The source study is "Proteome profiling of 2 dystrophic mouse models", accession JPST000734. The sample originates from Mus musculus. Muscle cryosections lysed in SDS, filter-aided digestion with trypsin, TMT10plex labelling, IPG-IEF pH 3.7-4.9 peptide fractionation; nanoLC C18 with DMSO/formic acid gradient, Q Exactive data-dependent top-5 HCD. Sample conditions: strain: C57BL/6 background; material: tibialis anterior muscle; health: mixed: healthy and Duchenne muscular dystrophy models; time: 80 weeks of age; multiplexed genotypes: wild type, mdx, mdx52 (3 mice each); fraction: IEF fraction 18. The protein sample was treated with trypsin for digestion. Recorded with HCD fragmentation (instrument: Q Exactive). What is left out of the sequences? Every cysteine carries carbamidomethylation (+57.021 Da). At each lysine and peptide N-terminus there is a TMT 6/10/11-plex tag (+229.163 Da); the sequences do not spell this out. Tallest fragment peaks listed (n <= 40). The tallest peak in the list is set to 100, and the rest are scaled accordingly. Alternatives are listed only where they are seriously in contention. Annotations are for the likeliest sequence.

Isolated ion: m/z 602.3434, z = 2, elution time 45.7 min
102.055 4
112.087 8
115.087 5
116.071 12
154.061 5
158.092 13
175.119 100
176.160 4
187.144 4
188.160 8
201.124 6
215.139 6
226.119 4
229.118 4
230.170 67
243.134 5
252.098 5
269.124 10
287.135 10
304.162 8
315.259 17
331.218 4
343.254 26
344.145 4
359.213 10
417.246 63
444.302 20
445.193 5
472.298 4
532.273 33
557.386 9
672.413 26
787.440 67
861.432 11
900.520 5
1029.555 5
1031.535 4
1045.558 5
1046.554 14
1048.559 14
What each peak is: 175.119 y1 +R, 304.162 y2 +E, 417.246 y3 +I, 532.273 y4 +D, 861.432 y7 +TLD, 343.254 b1 +L, 444.302 b2 +T, 557.386 b3 +L, 672.413 b4 +D, 787.440 b5 +D, 900.520 b6 +I, 158.092 y1-NH3, 287.135 y2-NH3, 315.259 a1, 187.144 internal-TL-CO, 201.124 internal-LD-CO, 215.139 internal-TL, 229.118 internal-LD, 243.134 internal-IE, 344.145 internal-LDD, 445.193 internal-TLDD, 102.055 imm E, 112.087 imm R-NH3, 230.170 cleaved tag
Possible sequences: {"LTLDDIER": "99%"}
Modifications: only the fixed ones
Calculated mass: 1202.6710 Da
Precursor neutral mass: 1202.672 Da